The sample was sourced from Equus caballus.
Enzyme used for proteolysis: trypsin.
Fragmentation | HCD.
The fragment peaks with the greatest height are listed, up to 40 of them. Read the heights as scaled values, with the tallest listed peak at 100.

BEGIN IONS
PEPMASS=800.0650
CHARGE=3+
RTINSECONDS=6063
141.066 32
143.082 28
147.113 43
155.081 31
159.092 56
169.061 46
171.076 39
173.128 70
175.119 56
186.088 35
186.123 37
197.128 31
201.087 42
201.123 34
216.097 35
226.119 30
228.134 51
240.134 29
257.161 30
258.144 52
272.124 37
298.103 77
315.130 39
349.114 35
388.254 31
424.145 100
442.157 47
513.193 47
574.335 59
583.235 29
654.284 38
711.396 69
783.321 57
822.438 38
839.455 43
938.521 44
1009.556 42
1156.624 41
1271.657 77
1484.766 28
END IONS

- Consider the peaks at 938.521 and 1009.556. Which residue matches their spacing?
  gap=71.035; residue=alanine (A); residue mass=71.037

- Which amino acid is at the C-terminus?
  K = lysine.

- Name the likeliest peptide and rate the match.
  - QGESGAAAELNVDFAVQHWLQK (prob. 99%)

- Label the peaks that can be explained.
  y1+: 147.113
y3+: 388.254
y4+: 574.335
y5+: 711.396
y6+: 839.455
y7+: 938.521
y8+: 1009.556
y9+: 1156.624
y10+: 1271.657
y12+: 1484.766
b2+: 186.088
b3+: 315.130
y2-H2O+: 257.161
y2-NH3+: 258.144
b2-NH3+: 169.061
b3-NH3+: 298.103
b5-NH3+: 442.157
b6-NH3+: 513.193
b8-H2O+: 654.284
b9-H2O+: 783.321
internal AA: 143.082
internal AE: 201.087
internal SGA: 216.097
internal LN: 228.134
internal AAE: 272.124
imm W: 159.092

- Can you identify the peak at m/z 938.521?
  The annotation at m/z 938.521 is y7+, which stands for the last 7 residues (VQHWLQK), charge 1+.

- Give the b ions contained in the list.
  b2 and b3.

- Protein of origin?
  Chitotriosidase-1 (CHIT1, F7AJP3), residues 232 to 253; the same sequence is also encoded elsewhere (other genes: 2).

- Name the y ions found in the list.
  y1, y3, y4, y5, y6, y7, y8, y9, y10 and y12.